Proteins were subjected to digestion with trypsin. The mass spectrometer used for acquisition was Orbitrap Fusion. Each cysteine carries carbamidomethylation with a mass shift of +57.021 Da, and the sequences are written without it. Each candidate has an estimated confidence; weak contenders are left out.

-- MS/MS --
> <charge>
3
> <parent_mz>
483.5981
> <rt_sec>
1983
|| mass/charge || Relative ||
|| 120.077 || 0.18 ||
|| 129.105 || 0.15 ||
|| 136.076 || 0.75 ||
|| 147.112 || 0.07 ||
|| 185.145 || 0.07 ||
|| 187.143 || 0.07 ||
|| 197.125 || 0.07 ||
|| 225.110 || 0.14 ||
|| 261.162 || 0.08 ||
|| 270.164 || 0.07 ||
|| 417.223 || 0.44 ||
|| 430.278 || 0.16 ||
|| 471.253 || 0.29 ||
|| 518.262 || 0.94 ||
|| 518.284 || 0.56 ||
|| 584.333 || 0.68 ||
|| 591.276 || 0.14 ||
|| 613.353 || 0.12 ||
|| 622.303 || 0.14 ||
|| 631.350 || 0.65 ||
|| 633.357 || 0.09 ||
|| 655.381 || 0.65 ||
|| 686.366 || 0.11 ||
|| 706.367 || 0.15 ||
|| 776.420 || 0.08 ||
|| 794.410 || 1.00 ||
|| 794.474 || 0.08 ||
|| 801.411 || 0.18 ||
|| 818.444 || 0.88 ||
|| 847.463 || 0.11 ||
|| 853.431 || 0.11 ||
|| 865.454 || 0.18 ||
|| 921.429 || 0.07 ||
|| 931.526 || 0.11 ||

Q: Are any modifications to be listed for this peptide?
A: No.

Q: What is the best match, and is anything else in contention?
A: KVDQLAYLTNQR (prob. 99%)

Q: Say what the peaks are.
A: 136.076 [imm Y] | 417.223 [y3] | 471.253 [b4] | 518.262 [y4] | 584.333 [b5] | 613.353 [y5-H2O] | 631.350 [y5] | 655.381 [b6] | 776.420 [y6-H2O] | 794.410 [y6] | 801.411 [b7-NH3] | 818.444 [b7] | 865.454 [y7] | 931.526 [b8]

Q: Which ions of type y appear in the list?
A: y3, y4, y5, y6 and y7.